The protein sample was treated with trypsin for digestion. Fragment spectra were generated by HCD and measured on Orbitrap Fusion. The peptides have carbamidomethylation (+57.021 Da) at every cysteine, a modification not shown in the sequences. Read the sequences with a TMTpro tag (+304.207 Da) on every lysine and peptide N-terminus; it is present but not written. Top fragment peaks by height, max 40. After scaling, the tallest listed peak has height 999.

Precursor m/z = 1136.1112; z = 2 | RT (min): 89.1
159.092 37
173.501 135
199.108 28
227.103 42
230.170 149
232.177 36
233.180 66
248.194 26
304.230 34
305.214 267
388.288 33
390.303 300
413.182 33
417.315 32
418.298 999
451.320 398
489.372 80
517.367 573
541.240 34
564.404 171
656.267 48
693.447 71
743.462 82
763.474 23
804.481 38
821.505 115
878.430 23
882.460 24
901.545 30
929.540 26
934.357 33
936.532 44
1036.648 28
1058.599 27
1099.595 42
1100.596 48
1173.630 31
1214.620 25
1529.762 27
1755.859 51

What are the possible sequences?
1. IVPEWQDYDQEIK | high, 99%

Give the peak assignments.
[(159.092, "immonium W"), (199.108, "int PE-CO"), (227.103, "int PE"), (305.214, "intact tag"), (390.303, "a1"), (413.182, "int PEW"), (418.298, "b1"), (451.320, "y1"), (489.372, "a2"), (517.367, "b2"), (541.240, "int PEWQ"), (564.404, "y2"), (656.267, "int PEWQD"), (693.447, "y3"), (743.462, "b4"), (804.481, "y4-NH3"), (821.505, "y4"), (901.545, "a5"), (929.540, "b5"), (936.532, "y5"), (1099.595, "y6"), (1100.596, "y6 isotope"), (1214.620, "y7")]